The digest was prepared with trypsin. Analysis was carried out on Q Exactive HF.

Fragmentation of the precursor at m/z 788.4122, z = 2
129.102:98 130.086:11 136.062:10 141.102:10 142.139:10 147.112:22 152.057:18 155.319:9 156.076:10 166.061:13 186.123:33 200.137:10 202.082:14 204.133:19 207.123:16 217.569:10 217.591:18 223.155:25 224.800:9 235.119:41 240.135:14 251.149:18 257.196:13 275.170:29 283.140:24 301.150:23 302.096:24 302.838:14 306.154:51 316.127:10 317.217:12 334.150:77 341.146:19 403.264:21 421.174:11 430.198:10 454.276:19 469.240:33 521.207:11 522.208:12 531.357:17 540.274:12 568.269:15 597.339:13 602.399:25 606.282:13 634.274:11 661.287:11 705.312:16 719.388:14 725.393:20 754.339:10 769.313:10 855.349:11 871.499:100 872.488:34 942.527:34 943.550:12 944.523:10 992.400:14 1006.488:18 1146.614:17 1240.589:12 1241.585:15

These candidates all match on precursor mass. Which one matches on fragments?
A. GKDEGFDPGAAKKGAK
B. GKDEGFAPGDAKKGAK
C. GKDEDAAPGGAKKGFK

B, which is GKDEGFAPGDAKKGAK.

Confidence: 99%
Annotated peaks: 147.11 y1 +K, 275.17 y3 +GA, 403.26 y4 +K, 531.36 y5 +K, 602.40 y6 +A, 871.50 y9 +PGD, 942.53 y10 +A, 1146.61 y12 +GF, 186.12 b2 +GK, 301.15 b3 +D, 430.20 b4 +E, 634.27 b6 +GF, 705.31 b7 +A, 129.10 y1-H2O, 130.09 y1-NH3, 200.14 y2-H2O, 283.14 b3-H2O, 606.28 a6, 302.10 internal DEG, 341.15 internal APGD, 469.24 internal PGDAK